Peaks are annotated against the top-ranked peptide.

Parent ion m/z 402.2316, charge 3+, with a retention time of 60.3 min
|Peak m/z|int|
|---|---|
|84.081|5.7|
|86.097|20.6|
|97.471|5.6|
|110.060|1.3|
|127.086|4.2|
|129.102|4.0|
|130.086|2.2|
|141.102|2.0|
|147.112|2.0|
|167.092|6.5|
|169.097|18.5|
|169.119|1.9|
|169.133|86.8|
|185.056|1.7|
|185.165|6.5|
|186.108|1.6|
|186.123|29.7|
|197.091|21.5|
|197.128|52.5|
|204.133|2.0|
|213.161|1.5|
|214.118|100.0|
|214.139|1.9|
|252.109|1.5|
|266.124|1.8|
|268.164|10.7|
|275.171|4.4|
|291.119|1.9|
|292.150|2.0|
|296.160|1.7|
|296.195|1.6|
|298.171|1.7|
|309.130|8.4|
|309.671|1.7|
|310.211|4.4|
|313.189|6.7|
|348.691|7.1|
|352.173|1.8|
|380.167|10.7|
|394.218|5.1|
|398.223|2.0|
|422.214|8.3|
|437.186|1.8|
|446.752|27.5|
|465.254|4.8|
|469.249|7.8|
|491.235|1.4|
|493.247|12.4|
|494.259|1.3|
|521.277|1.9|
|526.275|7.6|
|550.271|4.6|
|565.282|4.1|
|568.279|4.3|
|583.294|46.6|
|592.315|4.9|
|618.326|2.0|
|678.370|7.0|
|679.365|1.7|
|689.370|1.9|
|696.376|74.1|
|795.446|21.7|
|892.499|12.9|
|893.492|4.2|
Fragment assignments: 214.118: b2 | 169.133: internal-VP-CO | 696.376: y7 | 197.128: internal-VP | 583.294: y6 | 186.123: a2 | 446.752: y9 2+ | 795.446: y8 | 197.091: b2-NH3 | 86.097: immonium L/I | 892.499: y9 | 380.167: internal-GGH[Carbamidomethyl]A | 309.130: internal-GGH[Carbamidomethyl] | 422.214: internal-IGGH[Carbamidomethyl] | 469.249: y4 | 526.275: y5 | 348.691: y7 2+ | 313.189: b3 | 84.081: immonium K-NH3 | 275.171: y3 | 310.211: internal-PVI | 129.102: y1-H2O | 130.086: y1-NH3 | 398.223: y8 2+ | 147.112: y1 | 292.150: y6 2+ | 204.133: y2 | 521.277: b11-NH3 2+ | 266.124: internal-H[Carbamidomethyl]A | 296.160: b3-NH3 | 298.171: y9 3+ | 296.195: internal-VPV | 252.109: internal-GH[Carbamidomethyl]
Proposed peptides:
#1 VNVPVIGGH[Carbamidomethyl]AGK - 0.90
Theoretical neutral mass: 1203.6724 Da | Precursor mass error: +0.5 ppm | Protein match: Malate dehydrogenase, mitochondrial (Mdh2, P08249) | Residues: 192-203 | Protein's organism: Mus musculus | Neutral mass: 1203.673 Da

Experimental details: Biological source: Mus musculus. Enzymatic digestion was performed using trypsin. Spectra from Q Exactive Plus, fragmentation method HCD.